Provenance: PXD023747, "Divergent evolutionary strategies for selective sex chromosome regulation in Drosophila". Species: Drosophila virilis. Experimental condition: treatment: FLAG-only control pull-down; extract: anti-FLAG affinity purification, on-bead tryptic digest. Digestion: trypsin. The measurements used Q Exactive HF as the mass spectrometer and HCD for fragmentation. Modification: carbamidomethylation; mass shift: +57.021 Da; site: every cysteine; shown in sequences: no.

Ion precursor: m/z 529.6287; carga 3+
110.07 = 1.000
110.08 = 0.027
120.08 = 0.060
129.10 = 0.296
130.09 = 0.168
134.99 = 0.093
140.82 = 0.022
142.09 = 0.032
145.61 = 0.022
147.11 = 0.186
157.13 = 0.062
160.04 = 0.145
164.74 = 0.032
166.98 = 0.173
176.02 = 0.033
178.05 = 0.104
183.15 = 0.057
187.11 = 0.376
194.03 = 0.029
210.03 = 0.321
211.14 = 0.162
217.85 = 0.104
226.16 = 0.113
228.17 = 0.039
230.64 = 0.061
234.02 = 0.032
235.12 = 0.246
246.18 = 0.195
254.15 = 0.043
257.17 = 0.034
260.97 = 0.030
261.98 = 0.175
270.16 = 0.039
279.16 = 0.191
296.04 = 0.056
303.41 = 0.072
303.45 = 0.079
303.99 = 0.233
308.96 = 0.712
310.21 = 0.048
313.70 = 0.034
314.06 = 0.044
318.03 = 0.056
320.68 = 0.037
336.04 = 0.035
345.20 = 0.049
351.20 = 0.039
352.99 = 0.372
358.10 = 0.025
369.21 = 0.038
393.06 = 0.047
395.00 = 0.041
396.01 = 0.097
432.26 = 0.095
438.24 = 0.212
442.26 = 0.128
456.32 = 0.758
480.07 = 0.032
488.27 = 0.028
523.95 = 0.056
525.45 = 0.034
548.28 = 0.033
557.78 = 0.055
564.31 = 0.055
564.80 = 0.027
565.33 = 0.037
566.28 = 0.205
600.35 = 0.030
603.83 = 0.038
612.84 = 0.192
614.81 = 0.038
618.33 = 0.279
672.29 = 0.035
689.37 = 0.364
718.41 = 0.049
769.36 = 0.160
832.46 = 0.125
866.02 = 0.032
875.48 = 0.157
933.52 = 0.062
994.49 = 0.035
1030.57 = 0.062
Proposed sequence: HPKPPPTNFDPLVK
Confidence: 0.99
Modifications: none
Elemental formula: C75H115N19O19
Error: +1.6 ppm
Matched intensity: 46%
Backbone bonds with an ion: 11 of 13
Protein match: Exosome complex exonuclease RRP44 (Dvir\GJ23805, B4LXN5)
Location: 697-710
Peaks accounted for: [(110.07, "imm. H"), (120.08, "imm. F"), (129.10, "y1-H2O+"), (130.09, "y1-NH3+"), (147.11, "y1+"), (183.15, "internal PL-CO"), (211.14, "internal PL"), (226.16, "internal PK"), (228.17, "y2-H2O+"), (230.64, "b4++"), (235.12, "b2+"), (246.18, "y2+"), (270.16, "b5-H2O++"), (279.16, "b5++"), (310.21, "internal PLV"), (345.20, "b3-H2O+"), (369.21, "b7-H2O++"), (442.26, "b4-H2O+"), (456.32, "y4+"), (523.95, "parent-NH3+++"), (564.31, "y10++"), (566.28, "b10++"), (603.83, "y11-H2O++"), (612.84, "y11++"), (614.81, "b11++"), (718.41, "y6+"), (832.46, "y7+"), (933.52, "y8+"), (1030.57, "y9+")]